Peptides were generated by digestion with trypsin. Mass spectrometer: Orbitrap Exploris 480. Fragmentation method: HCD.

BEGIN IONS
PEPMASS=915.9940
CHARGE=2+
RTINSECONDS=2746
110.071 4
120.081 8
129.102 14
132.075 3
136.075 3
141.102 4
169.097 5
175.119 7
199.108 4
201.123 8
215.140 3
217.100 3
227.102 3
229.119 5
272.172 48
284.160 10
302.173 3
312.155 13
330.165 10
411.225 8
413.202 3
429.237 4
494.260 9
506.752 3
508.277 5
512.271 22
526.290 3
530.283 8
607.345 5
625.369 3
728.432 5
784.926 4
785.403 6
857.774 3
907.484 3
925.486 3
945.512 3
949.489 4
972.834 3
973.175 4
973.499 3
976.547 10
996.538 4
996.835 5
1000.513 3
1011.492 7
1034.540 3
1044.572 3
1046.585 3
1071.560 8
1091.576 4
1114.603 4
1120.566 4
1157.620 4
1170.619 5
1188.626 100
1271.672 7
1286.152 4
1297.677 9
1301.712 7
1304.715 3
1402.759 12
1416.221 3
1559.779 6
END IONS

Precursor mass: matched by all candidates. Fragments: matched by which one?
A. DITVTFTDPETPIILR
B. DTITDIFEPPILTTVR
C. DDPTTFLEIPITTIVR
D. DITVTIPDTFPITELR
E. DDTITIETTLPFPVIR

Answer D: DITVTIPDTFPITELR.

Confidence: 99%
Peak labels: 120.081 = imm F | 175.119 = y1 | 201.123 = a2 | 215.140 = IT internal | 229.119 = b2 | 302.173 = a3 | 312.155 = b3-H2O | 330.165 = b3 | 411.225 = b4-H2O | 429.237 = b4 | 512.271 = b5-H2O | 530.283 = b5 | 728.432 = y6 | 907.484 = parent-NH3(2+) | 976.547 = y8 | 1091.576 = y9 | 1170.619 = y10-H2O | 1188.626 = y10 | 1301.712 = y11 | 1402.759 = y12